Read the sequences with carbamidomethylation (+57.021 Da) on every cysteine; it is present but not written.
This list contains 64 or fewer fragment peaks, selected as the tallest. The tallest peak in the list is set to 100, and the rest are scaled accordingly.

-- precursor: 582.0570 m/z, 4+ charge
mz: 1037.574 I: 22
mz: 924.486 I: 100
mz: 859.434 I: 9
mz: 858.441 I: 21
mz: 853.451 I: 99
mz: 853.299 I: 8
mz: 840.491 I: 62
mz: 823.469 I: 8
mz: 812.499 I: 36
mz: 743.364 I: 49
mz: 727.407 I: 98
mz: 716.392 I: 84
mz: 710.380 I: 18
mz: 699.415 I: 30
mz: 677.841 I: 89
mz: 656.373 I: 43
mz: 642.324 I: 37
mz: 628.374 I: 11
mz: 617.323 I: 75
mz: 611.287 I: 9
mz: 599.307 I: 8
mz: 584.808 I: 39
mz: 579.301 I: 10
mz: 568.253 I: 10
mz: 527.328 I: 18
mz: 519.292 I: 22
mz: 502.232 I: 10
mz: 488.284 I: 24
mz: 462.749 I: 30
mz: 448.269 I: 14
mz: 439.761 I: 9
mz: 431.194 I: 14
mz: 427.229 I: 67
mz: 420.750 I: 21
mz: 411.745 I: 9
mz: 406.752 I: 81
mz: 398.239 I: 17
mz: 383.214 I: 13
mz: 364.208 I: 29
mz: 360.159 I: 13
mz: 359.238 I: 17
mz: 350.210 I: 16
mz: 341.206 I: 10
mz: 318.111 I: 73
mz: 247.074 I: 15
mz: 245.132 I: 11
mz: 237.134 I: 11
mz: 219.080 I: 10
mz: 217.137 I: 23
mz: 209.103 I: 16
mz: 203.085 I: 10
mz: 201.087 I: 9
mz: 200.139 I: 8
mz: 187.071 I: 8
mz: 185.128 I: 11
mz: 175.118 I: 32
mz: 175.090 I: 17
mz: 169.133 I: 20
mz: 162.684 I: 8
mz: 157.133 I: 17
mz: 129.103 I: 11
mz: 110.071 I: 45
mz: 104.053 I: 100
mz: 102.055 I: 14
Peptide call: KRLEEALMADMLAHVEELAR (high, 99%)
Mods: none | Chemical formula: C99H169N29O31S2 | Precursor error: +0.4 ppm | Share of listed intensity explained: 85% | Backbone bonds with an ion: 15 of 19 | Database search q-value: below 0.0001 | Source protein: Methyl-CpG-binding domain protein 3 (MBD3, O95983) | Protein's organism: Homo sapiens | Neutral mass: 2324.199 Da | Order not shown by the fragments: K1-E4, L18-A19
Fragment ions: 924.49: y8, 104.05: imm. M, 853.45: y7, 727.41: b6, 677.84: y12++, 716.39: y6, 617.32: y5, 318.11: MAD internal, 427.23: y7++, 840.49: b7, 743.36: y13++, 110.07: imm. H, 656.37: b5, 584.81: y10++, 642.32: y11++, 812.50: a7, 175.12: y1, 699.42: a6, 462.75: y8++, 364.21: b6++, 488.28: y4, 217.14: LM-CO internal, 1037.57: y9, 519.29: y9++, 420.75: b7++, 527.33: b4, 710.38: b6-NH3, 157.13: AL-CO internal, 359.24: y3, 175.09: MA-CO internal, 209.10: AH internal, 247.07: DM internal, 431.19: LMAD internal, 102.06: imm. E, 360.16: DML internal, 245.13: LM internal, 628.37: a5, 237.13: HV internal, 185.13: AL internal, 579.30: b10++, 219.08: DM-CO internal, 203.09: MA internal, 201.09: EA internal, 411.75: b7-H2O++, 187.07: AD internal, 599.31: y5-H2O, 823.47: b7-NH3

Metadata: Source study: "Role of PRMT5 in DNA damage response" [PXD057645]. The analysed material came from Homo sapiens. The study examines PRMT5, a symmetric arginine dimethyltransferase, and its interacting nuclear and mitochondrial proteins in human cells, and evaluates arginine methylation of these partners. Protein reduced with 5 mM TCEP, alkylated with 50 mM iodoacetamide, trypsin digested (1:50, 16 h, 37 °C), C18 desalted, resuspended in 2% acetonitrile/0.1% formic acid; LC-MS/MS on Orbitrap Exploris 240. Experimental condition: treatment: untreated. The proteins underwent trypsin digestion. Recorded with HCD fragmentation (instrument: Orbitrap Exploris 240).